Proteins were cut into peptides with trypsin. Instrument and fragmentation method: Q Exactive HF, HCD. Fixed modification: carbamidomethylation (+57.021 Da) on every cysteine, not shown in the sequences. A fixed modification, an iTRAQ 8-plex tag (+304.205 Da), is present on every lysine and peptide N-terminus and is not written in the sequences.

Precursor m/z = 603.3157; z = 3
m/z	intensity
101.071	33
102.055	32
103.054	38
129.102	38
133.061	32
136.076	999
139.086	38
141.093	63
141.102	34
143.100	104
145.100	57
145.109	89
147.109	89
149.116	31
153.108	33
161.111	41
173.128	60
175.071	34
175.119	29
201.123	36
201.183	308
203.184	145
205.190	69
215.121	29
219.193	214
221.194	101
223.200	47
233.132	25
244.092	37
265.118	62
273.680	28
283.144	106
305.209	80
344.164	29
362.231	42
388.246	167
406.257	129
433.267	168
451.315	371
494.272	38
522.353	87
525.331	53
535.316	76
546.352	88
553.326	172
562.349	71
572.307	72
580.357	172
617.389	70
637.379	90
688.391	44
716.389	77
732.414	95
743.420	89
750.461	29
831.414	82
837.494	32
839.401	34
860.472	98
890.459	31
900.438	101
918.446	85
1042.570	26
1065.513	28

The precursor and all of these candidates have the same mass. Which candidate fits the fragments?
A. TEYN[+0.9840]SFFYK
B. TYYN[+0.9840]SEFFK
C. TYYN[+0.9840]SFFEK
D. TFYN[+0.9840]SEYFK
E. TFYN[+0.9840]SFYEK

E
Tally of matched b and y ions: 3 for A, 2 for B, 3 for C, 6 for D and 9 for E.

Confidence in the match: 0.99
Marked peaks: 136.076 is immonium Y; 451.315 is y1; 553.326 is b2; 580.357 is y2; 406.257 is b1; 900.438 is b5-H2O; 743.420 is y3; 918.446 is b5; 831.414 is b4; 305.209 is cleaved tag; 716.389 is b3; 535.316 is b2-H2O; 562.349 is y2-H2O; 525.331 is a2; 688.391 is a3; 102.055 is immonium E; 1065.513 is b6